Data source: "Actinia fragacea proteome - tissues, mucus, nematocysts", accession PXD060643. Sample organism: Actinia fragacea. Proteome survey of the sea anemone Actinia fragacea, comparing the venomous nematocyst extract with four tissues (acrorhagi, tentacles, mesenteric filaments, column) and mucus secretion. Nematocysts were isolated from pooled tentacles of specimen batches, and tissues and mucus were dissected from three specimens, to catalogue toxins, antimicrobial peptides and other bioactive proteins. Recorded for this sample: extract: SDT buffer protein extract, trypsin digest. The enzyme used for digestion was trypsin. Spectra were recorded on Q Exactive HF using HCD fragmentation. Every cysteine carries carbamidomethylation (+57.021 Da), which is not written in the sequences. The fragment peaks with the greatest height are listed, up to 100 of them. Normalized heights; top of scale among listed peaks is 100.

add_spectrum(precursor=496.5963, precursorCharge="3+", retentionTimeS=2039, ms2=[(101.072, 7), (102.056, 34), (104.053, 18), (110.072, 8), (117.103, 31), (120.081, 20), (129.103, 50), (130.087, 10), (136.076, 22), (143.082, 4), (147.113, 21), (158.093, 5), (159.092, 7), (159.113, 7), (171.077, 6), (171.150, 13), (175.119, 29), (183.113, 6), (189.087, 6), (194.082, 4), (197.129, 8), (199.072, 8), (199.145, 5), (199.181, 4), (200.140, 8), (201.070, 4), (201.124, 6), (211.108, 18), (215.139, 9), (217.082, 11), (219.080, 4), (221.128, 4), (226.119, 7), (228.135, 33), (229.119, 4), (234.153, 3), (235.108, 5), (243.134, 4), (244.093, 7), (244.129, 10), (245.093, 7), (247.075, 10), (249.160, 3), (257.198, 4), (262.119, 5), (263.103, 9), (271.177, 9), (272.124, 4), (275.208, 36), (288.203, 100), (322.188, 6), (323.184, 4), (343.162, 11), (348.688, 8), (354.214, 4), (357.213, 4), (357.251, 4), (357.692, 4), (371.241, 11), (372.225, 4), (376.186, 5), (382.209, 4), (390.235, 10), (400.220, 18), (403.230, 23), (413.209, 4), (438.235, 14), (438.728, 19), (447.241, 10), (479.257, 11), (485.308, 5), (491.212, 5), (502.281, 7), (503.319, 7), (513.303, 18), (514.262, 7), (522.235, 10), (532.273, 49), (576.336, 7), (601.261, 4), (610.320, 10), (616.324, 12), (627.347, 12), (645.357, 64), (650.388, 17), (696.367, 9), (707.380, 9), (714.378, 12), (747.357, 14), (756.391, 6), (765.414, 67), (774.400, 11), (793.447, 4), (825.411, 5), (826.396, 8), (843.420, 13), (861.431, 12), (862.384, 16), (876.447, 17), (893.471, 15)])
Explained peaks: y1 175.12, y2 288.20, y3 403.23, y4 532.27, y5 645.36, y5^2 323.18, y6 774.40, y7 861.43, b2 200.14, b3 271.18, b4 400.22, b5 513.30, b6 627.35, b7 714.38, b7^2 357.69, b8 843.42, y1-NH3 158.09, y4-H2O 514.26, y6-H2O 756.39, b2-NH3 183.11, b4-H2O 382.21, b6-NH3 610.32, b7-H2O 696.37, b7-H2O^2 348.69, b8-H2O 825.41, b8-NH3 826.40, b8-H2O^2 413.21, a4 372.23, a5 485.31, internal AAE 272.12, immonium E 102.06
Sequence: KAAELNSELEDLR
Conf.: 99%
Lower-ranked matches: none close
PTMs: none | Precursor error: +2.9 ppm | Matched intensity: 39% | Cleavages seen: 11 of 12 | Protein match: Myosin heavy chain, striated muscle-like isoform X1 (LOC116299520, A0A6P8IE54) | Protein positions: 1667-1679 | Stretches of unproven order: K1-A2